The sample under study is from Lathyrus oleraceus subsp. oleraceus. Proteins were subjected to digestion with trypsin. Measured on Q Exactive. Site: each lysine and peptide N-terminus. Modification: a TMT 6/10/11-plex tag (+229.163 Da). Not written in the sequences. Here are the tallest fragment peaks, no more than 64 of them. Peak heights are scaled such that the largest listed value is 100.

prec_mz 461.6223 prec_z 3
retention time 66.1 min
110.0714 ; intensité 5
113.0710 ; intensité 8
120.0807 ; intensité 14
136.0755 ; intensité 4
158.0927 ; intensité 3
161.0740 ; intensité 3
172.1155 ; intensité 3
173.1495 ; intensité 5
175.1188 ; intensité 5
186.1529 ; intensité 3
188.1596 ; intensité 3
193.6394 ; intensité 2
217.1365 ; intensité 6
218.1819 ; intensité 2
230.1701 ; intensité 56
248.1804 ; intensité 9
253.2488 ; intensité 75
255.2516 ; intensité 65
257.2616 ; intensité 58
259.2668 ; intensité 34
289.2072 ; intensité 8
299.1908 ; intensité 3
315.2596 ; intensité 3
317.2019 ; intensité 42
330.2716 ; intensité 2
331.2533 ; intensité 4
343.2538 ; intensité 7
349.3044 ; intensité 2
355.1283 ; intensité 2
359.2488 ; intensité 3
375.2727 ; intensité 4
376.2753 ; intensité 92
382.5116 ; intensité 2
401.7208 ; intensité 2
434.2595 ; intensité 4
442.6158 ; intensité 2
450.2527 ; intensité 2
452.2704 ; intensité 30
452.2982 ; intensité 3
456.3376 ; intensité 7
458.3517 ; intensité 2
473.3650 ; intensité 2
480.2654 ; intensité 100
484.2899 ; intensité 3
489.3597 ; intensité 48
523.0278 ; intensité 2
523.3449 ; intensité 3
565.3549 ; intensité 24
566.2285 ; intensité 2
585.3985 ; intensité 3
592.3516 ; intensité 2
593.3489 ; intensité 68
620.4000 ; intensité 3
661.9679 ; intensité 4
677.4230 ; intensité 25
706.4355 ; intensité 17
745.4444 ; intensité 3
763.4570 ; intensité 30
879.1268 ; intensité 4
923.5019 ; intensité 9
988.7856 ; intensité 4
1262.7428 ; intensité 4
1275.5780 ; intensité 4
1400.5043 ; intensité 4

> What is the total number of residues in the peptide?
Residue count: 8.

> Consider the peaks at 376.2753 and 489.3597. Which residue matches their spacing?
For a gap of 113.0844, the match is leucine or isoleucine (L/I), with residue mass 113.0841.

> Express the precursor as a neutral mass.
The expression (m/z − 1.00728) × 3 evaluates to 1381.845 Da.

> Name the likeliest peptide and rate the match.
* SYILGMIK: 0.99

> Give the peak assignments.
376.2753 is y1, 489.3597 is y2, 620.4000 is y3, 677.4230 is y4, 452.2982 is y6²⁺, 317.2019 is b1, 480.2654 is b2, 593.3489 is b3, 706.4355 is b4, 763.4570 is b5, 359.2488 is y1-NH3, 745.4444 is b5-H2O, 289.2072 is a1, 452.2704 is a2, 565.3549 is a3, 136.0755 is imm Y, 230.1701 is cleaved tag

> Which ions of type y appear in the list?
y1, y2, y3, y4 and y6.

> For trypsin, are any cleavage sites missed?
None present.

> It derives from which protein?
T-complex protein 1 subunit delta (KIW84_050798, A0A9D4WID6, Pisum sativum), residues 276 to 283; it is shared, with other genes numbering 1.